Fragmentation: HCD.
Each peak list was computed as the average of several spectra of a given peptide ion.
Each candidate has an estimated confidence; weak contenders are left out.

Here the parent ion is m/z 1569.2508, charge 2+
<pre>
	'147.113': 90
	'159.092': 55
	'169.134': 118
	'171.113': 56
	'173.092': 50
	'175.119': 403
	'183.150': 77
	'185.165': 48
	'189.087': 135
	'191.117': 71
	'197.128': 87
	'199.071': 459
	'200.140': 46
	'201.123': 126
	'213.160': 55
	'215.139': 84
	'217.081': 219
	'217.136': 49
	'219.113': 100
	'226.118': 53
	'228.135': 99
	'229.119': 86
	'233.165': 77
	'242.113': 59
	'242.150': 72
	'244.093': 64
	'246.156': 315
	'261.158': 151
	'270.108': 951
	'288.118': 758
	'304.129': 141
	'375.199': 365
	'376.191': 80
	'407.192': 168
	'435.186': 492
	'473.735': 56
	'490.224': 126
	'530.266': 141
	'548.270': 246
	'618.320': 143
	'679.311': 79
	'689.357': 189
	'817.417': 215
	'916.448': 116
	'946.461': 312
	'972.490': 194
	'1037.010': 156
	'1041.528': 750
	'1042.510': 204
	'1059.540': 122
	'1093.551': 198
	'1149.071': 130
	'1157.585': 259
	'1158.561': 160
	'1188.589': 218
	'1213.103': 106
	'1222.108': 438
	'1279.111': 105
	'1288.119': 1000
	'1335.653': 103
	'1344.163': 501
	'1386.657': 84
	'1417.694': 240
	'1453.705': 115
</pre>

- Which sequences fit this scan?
  * DTAFLM[Oxidation]EQLELREELDEIEQAKDEAR (0.99)

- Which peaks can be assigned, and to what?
  173.092 = internal TA; 175.119 = y1+; 189.087 = a2+; 191.117 = internal AF-CO; 199.071 = b2-H2O+; 200.140 = internal AK; 201.123 = internal LD-CO; 217.081 = b2+; 219.113 = internal AF; 229.119 = internal LD; 233.165 = internal FL-CO; 242.150 = internal QL; 246.156 = y2+; 261.158 = internal FL; 270.108 = b3-H2O+; 288.118 = b3+; 375.199 = y3+; 407.192 = a4+; 435.186 = b4+; 490.224 = y4+; 530.266 = b5-H2O+; 548.270 = b5+; 618.320 = y5+; 689.357 = y6+; 817.417 = y7+; 946.461 = y8+; 972.490 = y16++; 1037.010 = y17++; 1041.528 = y9-H2O+; 1042.510 = y9-NH3+; 1059.540 = y9+; 1093.551 = y18++; 1149.071 = y19-NH3++; 1157.585 = y19++; 1188.589 = y10+; 1213.103 = y20-H2O++; 1222.108 = y20++

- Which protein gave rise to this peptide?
  Co-chaperone protein HscB (hscB, P0A6L9), residues 88 to 113.

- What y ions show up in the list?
  y1, y2, y3, y4, y5, y6, y7, y8, y9, y10, y16, y17, y18, y19 and y20.